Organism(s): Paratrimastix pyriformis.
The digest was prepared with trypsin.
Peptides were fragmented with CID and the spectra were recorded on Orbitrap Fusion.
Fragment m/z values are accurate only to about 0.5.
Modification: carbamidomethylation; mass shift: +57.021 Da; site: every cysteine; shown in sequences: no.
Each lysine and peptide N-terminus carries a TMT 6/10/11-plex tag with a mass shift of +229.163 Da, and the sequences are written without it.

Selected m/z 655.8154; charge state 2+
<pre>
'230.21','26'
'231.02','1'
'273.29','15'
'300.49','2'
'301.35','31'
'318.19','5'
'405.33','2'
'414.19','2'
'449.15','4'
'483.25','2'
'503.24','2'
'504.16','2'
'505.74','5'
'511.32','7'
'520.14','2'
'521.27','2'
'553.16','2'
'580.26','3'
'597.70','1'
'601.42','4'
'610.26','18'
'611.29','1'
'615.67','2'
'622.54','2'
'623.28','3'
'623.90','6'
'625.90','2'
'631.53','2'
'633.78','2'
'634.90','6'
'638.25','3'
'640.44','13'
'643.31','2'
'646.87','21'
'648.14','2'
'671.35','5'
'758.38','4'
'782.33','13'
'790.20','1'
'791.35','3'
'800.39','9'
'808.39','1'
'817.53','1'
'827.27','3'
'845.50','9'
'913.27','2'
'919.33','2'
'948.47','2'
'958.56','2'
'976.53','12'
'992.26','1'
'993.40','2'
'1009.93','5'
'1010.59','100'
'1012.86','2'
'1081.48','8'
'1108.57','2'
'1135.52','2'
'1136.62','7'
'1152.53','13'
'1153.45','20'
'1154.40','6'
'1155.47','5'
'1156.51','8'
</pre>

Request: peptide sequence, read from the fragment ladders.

The uncharged mass of the precursor at m/z 655.8154 (2+) is 1309.616 Da.

y fragments, read from the C-terminus, starting with one water and one proton (19.018):
y(n) 553.16: +534.14 = a stretch of undetermined residues
y(n) 640.44: +87.28 = S
y(n) 800.39: +159.95 = C(+57.02)
y(n) 1010.59: +210.20 = a gap consistent with L/I + P
Spacing between the final y ion and MH+: 300.03 = A with the terminal +229.16

The b-ion series, read from the N-terminus, with a start of 1.007 (one proton):
b1 301.35: +300.34 = A with the terminal +229.16
b3 511.32: +209.97 = a gap consistent with L/I + P
b4 671.35: +160.03 = C(+57.02)
b5 758.38: +87.03 = S
b6 845.50: +87.12 = S
b7 976.53: +131.03 = M
b8 1136.62: +160.09 = C(+57.02)
Last b ion to MH+ minus water: 155.99 = R

These singly charged ions give only part of the sequence: A[209.97 Da]CSSMCR.

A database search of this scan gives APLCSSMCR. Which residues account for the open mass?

209.97 = PL (calculated 210.137)
Total: 1309.614 Da calculated, 1309.616 Da from the precursor.

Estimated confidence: very strong
Explained peaks: 273.29 -> a1; 301.35 -> b1; 318.19 -> y2-NH3; 449.15 -> y3-NH3; 505.74 -> y8++; 511.32 -> b3; 553.16 -> y4; 623.28 -> y5-NH3; 640.44 -> y5; 646.87 -> p-H2O++; 671.35 -> b4; 758.38 -> b5; 782.33 -> y6-H2O; 800.39 -> y6; 845.50 -> b6; 958.56 -> b7-H2O; 976.53 -> b7; 993.40 -> y8-NH3; 1010.59 -> y8; 1108.57 -> a8; 1136.62 -> b8